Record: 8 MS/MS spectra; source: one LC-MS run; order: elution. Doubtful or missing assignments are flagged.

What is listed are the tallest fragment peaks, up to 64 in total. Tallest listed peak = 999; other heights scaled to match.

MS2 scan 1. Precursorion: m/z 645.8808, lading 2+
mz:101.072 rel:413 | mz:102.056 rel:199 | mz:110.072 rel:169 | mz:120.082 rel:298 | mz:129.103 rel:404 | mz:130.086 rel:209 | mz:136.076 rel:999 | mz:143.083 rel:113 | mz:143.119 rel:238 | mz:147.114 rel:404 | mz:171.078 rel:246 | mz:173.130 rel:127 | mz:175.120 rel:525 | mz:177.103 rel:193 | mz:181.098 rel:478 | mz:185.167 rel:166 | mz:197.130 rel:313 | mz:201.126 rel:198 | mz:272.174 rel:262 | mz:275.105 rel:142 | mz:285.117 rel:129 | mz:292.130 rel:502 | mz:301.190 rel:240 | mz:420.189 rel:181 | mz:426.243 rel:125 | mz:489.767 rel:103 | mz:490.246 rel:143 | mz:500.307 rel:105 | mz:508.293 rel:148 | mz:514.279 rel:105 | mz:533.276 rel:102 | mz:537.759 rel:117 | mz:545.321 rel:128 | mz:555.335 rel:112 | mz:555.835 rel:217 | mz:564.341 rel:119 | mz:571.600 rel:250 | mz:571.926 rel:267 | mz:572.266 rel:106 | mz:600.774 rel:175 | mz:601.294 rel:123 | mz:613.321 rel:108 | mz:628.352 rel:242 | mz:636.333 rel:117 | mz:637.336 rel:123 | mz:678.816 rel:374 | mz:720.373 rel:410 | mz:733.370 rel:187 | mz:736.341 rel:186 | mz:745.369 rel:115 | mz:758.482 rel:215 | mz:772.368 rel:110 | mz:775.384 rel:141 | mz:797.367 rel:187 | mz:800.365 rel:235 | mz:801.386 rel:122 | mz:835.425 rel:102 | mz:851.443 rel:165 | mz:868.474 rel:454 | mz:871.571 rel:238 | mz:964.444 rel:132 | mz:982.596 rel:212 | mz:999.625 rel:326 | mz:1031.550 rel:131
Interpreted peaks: 147.114 = y1 +K, 758.482 = y6, 871.571 = y7 +L, 999.625 = y8 +Q, 564.341 = y9^2+ +Q, 292.130 = b2 +YQ, 420.189 = b3 +Q, 533.276 = b4 +L, 1031.550 = b8, 129.103 = y1-18, 130.086 = y1-17, 982.596 = y8-17, 555.335 = y9-18^2+, 555.835 = y9-17^2+, 275.105 = b2-17, 628.352 = b5-18, 101.072 = imm(Q), 102.056 = imm(E), 136.076 = imm(Y)
Leading candidate: YQQLIK[+14.0157]ENLK
Conf.: 65%
Lower-ranked matches: YQQLIKE[+14.0157]NLK - 25%; something else - 10%
Too few site-determining ions to place the modification firmly.
Taxon: Homo sapiens

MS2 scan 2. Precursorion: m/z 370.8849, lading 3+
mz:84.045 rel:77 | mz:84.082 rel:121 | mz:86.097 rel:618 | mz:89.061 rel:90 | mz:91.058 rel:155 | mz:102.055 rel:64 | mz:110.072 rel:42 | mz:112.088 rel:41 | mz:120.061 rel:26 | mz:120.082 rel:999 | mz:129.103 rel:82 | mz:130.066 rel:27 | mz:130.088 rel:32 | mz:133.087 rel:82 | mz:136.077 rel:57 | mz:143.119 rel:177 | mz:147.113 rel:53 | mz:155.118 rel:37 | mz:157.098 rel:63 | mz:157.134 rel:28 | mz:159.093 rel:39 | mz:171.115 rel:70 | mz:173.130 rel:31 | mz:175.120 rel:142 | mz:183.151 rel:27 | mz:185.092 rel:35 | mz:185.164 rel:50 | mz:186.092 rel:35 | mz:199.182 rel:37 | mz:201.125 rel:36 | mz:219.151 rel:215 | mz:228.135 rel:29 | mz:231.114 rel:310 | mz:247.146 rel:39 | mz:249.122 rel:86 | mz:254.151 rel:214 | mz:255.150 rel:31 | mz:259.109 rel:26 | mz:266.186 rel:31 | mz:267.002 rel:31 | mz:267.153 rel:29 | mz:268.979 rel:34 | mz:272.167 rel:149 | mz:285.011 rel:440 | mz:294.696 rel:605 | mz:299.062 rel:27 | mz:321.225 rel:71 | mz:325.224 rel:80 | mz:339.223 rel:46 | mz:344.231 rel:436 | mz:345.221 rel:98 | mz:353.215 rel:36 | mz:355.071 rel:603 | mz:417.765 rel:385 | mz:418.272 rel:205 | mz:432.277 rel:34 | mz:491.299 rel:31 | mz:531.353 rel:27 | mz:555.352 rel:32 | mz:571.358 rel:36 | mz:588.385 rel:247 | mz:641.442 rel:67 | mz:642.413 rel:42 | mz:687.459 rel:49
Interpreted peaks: 175.120 = y1 +R, 266.186 = y4^2+ +LSK[+28.0313], 588.385 = y5 +G, 294.696 = y5^2+, 687.459 = y6 +V, 344.231 = y6^2+, 417.765 = y7^2+ +F, 491.299 = y8^2+ +F, 571.358 = y5-17, 259.109 = b2-18, 102.055 = a1, 249.122 = a2, 129.103 = VG-28 internal, 143.119 = GL-28 internal, 157.098 = VG internal, 171.115 = GL internal, 173.130 = LS-28 internal, 201.125 = LS internal, 219.151 = FV-28 internal, 247.146 = FV internal, 84.045 = imm(E-18), 86.097 = imm(L/I), 112.088 = imm(R-17), 120.082 = imm(F)
Leading candidate: EFFVGLSK[+28.0313]R
Conf.: 85%
Lower-ranked matches: something else - 15%
Chemical formula: C53H83N13O13 | Monoisotopic mass: 1109.6233 Da | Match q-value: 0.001 | Taxon: Homo sapiens

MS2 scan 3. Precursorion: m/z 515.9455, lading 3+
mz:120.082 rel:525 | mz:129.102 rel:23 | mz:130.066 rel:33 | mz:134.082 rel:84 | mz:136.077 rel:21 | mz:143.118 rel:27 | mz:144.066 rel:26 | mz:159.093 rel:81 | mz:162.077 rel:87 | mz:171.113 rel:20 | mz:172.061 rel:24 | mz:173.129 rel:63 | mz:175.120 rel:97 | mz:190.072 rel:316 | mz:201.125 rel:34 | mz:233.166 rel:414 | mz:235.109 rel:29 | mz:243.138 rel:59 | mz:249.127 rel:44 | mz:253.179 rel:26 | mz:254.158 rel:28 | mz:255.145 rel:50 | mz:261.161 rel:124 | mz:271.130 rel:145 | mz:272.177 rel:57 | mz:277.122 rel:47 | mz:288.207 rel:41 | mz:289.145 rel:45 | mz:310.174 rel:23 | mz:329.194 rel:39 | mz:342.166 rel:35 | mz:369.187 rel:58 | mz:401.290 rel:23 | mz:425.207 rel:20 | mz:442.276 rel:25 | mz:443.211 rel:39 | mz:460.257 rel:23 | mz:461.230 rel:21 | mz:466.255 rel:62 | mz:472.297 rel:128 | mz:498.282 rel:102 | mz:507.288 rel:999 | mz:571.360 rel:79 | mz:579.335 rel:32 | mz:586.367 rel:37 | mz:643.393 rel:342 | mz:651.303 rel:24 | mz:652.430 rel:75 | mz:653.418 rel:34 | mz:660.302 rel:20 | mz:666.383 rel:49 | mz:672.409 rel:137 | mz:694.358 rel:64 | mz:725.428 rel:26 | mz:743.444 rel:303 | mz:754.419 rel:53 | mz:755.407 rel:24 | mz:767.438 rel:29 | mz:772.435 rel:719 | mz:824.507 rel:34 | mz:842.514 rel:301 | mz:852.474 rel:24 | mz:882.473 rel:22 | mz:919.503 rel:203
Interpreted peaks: 310.174 = y2 +YK, 666.383 = y5 +SLK[+27.9949], 852.474 = y6 +W, 254.158 = b2 +RP, 369.187 = b3 +D, 579.335 = b5 +PI, 694.358 = b6 +D, 129.102 = y1-18, 136.077 = imm(Y), 159.093 = imm(W)
Leading candidate: RPDPIDWSLK[+27.9949]YK
Conf.: 35%
Lower-ranked matches: RPDPIDWSLKYK[+27.9949] - 5%; something else - 60%
Too few site-determining ions to place the modification firmly.

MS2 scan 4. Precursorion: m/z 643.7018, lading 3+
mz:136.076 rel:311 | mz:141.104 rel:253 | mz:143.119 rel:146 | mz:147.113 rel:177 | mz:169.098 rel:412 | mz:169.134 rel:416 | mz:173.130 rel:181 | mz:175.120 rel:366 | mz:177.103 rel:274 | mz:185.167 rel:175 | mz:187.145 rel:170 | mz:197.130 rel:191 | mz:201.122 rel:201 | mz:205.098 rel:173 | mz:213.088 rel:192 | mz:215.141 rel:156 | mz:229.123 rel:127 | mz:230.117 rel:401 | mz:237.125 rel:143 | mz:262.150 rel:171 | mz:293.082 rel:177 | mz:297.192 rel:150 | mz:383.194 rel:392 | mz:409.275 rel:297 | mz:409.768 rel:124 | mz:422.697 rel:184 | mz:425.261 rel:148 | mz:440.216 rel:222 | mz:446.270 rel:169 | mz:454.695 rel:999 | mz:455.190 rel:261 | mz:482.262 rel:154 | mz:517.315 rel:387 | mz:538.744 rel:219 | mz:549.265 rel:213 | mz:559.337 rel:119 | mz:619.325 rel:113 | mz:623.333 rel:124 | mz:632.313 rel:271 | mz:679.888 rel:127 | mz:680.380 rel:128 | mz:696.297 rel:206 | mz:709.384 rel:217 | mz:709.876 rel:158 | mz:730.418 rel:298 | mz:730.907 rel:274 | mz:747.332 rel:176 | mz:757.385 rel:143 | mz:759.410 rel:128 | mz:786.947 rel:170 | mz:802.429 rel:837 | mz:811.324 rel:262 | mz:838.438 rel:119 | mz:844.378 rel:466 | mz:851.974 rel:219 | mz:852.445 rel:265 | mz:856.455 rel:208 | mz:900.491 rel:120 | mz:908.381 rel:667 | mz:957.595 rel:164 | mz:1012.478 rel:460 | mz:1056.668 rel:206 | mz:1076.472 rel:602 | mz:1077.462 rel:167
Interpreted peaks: 175.120 = y1 +R, 409.275 = y6^2+, 623.333 = y10^2+, 679.888 = y11^2+ +L, 730.418 = y12^2+ +T, 786.947 = y13^2+ +I, 136.076 = imm(Y)
Leading candidate: STPAITLESPDIK[+28.0313]YPLR
Conf.: 35%
Lower-ranked matches: something else - 65%

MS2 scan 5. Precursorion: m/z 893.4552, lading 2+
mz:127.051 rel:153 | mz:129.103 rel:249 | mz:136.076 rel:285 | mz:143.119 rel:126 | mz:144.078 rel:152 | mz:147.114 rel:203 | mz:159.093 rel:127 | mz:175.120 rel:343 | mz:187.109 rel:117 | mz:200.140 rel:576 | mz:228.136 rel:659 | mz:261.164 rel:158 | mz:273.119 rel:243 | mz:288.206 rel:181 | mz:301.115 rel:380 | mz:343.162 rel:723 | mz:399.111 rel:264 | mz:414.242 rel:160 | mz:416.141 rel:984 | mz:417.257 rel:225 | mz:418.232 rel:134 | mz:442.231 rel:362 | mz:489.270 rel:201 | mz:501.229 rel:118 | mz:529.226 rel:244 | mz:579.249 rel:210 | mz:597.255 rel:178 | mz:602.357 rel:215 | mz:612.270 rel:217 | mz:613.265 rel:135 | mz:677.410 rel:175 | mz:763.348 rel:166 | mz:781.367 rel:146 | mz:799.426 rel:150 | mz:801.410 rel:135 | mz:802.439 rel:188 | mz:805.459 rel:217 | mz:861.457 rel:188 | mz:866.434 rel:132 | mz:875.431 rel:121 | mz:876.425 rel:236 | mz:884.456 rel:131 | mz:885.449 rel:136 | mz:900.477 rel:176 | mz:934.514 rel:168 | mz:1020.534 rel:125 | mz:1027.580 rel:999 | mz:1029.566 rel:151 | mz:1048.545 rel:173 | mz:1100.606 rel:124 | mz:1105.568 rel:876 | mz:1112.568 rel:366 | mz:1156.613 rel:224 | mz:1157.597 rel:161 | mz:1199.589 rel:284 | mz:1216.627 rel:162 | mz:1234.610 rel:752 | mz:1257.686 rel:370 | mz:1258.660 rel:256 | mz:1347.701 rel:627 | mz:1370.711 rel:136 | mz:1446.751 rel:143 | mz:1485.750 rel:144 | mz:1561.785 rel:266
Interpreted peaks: 147.114 = y1 +K, 418.232 = y4 +AAE, 489.270 = y5 +A, 602.357 = y6 +L, 1027.580 = y10, 1156.613 = y11 +E, 1257.686 = y12 +T, 1485.750 = y14 +DI, 301.115 = b2 +[+57.0215]-NE, 416.141 = b3 +D, 529.226 = b4 +I, 129.103 = y1-18, 399.111 = b3-17, 612.270 = b5-18, 144.078 = a1, 273.119 = a2, 501.229 = a4, 884.456 = prec-18^2+, 343.162 = AAAE internal
Leading candidate: [+57.0215]-NEDITEPQSILAAAEK
Conf.: 65%
Lower-ranked matches: NE[+57.0215]DITEPQSILAAAEK - 10%; something else - 25%
Too few site-determining ions to place the modification firmly.

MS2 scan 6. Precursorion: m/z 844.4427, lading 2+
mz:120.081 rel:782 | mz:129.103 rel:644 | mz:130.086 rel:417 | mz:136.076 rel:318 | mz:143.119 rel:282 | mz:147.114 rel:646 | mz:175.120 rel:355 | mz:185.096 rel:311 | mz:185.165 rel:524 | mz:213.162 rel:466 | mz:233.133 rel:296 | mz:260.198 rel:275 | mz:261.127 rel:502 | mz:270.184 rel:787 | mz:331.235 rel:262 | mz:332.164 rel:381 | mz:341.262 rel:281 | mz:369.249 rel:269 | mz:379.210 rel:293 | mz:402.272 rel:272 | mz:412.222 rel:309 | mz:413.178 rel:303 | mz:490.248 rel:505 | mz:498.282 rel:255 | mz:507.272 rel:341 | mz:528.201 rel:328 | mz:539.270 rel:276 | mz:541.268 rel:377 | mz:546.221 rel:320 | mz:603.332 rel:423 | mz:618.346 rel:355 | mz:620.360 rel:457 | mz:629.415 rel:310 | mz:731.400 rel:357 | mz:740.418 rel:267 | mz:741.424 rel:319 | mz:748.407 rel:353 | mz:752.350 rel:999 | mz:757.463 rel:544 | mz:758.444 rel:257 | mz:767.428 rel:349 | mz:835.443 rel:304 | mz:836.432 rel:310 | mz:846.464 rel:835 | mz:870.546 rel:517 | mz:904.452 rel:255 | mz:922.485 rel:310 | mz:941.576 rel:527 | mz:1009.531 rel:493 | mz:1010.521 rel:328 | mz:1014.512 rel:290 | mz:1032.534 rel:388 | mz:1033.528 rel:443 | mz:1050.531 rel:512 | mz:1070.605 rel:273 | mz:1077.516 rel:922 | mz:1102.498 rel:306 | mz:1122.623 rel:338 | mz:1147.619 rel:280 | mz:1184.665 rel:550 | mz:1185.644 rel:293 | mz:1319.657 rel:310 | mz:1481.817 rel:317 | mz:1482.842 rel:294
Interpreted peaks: 618.346 = y5, 846.464 = y7 +EV, 1009.531 = y8 +Y, 1122.623 = y9 +L, 261.127 = b2 +M[+15.9949]L, 332.164 = b3 +A, 233.133 = a2, 835.443 = prec-18^2+, 136.076 = imm(Y)
Leading candidate: M[+15.9949]LAAYLYEVSQLK[+28.0313]D
Conf.: 35%
Lower-ranked matches: something else - 65%

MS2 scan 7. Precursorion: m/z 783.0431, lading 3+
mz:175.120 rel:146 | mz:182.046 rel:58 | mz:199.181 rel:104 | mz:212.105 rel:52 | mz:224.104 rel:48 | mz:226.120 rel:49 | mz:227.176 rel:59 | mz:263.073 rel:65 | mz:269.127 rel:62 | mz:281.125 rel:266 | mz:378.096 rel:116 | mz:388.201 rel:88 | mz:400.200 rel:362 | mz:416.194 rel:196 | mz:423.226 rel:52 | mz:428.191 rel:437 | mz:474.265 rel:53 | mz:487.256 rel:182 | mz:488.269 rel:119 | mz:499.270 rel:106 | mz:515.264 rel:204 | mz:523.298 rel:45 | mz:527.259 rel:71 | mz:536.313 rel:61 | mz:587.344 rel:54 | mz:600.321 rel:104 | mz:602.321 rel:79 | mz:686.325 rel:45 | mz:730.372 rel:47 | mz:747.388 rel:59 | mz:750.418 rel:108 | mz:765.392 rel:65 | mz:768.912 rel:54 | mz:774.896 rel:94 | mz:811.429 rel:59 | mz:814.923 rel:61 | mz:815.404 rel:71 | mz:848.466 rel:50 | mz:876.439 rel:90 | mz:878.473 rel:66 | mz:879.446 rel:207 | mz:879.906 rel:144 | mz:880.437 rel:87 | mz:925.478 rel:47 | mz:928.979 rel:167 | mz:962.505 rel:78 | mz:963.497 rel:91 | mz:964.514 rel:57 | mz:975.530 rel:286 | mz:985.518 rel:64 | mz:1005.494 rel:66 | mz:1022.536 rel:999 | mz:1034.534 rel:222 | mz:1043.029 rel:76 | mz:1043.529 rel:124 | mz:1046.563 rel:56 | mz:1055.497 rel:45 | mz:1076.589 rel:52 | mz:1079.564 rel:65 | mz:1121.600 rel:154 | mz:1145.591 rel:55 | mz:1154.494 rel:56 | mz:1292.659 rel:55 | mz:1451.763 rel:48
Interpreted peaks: 175.120 = y1 +R, 474.265 = y4 +AVE, 587.344 = y5 +L, 750.418 = y6 +Y, 878.473 = y7 +Q, 975.530 = y8 +P, 488.269 = y8^2+, 1046.563 = y9 +A, 928.979 = y16^2+, 985.518 = y17^2+ +L, 1043.029 = y18^2+ +D, 263.073 = b2 +DM[+15.9949], 378.096 = b3 +D, 515.264 = y9-17^2+, 1043.529 = y18^2+ isotope
Leading candidate: DM[+15.9949]DLVEVNEAFAPQYLAVER with a sodium ion in place of a proton (+21.982 Da); the site is not settled
Conf.: 90%
Taxon: Homo sapiens

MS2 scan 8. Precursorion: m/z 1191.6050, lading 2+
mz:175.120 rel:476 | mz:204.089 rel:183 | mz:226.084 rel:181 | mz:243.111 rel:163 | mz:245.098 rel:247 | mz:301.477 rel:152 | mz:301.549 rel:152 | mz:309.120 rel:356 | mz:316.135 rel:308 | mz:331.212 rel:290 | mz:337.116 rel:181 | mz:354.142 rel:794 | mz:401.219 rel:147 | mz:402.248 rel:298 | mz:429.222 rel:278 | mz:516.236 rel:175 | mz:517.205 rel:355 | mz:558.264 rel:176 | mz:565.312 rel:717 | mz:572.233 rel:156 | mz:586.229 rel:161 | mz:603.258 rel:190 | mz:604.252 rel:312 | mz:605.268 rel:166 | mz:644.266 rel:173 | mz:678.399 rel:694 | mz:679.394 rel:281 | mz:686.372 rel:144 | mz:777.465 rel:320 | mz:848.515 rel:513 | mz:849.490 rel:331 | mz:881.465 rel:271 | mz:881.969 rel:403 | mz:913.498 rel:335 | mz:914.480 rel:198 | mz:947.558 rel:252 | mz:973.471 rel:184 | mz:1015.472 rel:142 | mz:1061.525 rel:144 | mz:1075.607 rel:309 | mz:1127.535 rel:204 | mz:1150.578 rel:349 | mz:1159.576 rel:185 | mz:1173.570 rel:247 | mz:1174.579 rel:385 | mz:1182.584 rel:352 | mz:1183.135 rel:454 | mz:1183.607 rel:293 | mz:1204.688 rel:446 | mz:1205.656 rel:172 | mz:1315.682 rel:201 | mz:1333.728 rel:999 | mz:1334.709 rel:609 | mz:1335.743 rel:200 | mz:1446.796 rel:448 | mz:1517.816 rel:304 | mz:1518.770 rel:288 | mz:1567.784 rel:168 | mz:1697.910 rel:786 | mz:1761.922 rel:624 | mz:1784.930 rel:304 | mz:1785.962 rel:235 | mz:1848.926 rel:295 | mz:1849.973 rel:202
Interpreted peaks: 175.120 = y1 +R, 331.212 = y3 +GV, 402.248 = y4 +A, 565.312 = y5 +Y, 678.399 = y6 +I, 777.465 = y7 +V, 848.515 = y8 +A, 947.558 = y9 +V, 1075.607 = y10 +Q, 1204.688 = y11 +E, 1333.728 = y12 +E, 1446.796 = y13 +I, 1517.816 = y14 +A, 1761.922 = y16 +PM[+15.9949], 881.465 = y16^2+, 1848.926 = y17 +S, 243.111 = b2 +[+57.0215]-QG, 1315.682 = y12-18, 1061.525 = y19-18^2+, 226.084 = b2-17, 354.142 = b3-17, 517.205 = b4-17, 603.258 = b5-18, 1182.584 = prec-18^2+, 245.098 = PM[+15.9949] internal, 316.135 = PM[+15.9949]A internal, 429.222 = PM[+15.9949]AI internal, 558.264 = PM[+15.9949]AIE internal, 881.969 = y16^2+ isotope
Leading candidate: [+57.0215]-QGQYSPM[+15.9949]AIEEQVAVIYAGVR
Conf.: 25%
Lower-ranked matches: [+57.0215]-QGQYSP[+15.9949]MAIEEQVAVIYAGVR - 10%; something else - 65%
Too few site-determining ions to place the modification firmly.

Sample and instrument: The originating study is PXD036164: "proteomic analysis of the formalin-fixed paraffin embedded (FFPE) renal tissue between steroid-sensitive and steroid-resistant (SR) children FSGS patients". Organism(s): Homo sapiens. Pediatric focal segmental glomerulosclerosis patients were compared by steroid response to find proteins and pathways linked to steroid resistance. Formalin-fixed paraffin-embedded renal biopsies from steroid-sensitive and steroid-resistant patients were profiled by label-free LC-MS/MS proteomics. Conditions of this sample: material: kidney biopsy, formalin-fixed paraffin-embedded; clinical group: focal segmental glomerulosclerosis (children). Proteolytic enzyme: trypsin. Run on Q Exactive HF, fragmented with HCD.